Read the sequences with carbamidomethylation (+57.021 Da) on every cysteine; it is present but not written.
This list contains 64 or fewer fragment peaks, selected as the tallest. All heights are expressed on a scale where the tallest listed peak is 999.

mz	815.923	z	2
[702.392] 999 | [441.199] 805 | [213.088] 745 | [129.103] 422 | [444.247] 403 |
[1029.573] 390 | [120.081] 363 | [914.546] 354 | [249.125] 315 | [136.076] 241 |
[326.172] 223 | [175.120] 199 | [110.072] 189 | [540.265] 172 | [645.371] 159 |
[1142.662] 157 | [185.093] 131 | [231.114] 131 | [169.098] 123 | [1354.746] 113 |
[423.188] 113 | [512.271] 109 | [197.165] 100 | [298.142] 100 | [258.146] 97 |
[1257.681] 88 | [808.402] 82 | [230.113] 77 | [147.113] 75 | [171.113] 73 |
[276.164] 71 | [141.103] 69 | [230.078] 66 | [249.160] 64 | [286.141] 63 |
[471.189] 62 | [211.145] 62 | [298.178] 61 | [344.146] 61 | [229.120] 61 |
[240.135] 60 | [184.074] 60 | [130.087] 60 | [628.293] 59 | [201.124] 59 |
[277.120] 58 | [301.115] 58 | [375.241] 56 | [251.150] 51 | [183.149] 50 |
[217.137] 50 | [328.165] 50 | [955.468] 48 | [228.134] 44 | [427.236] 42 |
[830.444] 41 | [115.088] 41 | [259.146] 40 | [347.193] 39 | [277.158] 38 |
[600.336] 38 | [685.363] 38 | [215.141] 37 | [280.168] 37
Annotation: 175.120 = y1 +R, 375.241 = y3 +VT, 645.371 = y6 +GNV, 702.392 = y7 +G, 914.546 = y9 +VI, 1029.573 = y10 +D, 1142.662 = y11 +L, 1257.681 = y12 +D, 1354.746 = y13 +P, 277.120 = b2 +EF, 685.363 = y7-NH3, 471.189 = b4-H2O, 249.125 = a2, 228.134 = int IGG, 326.172 = int PDL, 328.165 = int GGNV, 344.146 = int DLD, 441.199 = int PDLD, 540.265 = int PDLDV, 120.081 = imm F
Assignment: EFPDLDVIGGNVVTR
P(correct): 99%
Modified residues: none
Elemental formula: C72H115N19O24
Theoretical neutral mass: 1629.8362 Da
Matched intensity: 50%
Bond coverage: 9 of 14
Protein's organism: Neurospora crassa
Precursor neutral mass: 1629.831 Da
Order taken from the database: E1-F2, V7-I8, G10-V12, V13-T14

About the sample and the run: Organism(s): Neurospora crassa. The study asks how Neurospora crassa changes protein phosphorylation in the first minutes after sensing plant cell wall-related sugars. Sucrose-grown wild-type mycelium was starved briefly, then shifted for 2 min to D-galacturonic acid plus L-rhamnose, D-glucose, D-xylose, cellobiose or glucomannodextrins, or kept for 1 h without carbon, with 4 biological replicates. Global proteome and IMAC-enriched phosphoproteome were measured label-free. Experimental condition: strain: FGSC 2489; genotype: wild type; medium: Vogel's salts, pre-grown on 2% sucrose; treatment: cellobiose; dose: 0.5%; time: 2 minute. Proteolysis: trypsin. For these measurements the instrument was Q Exactive.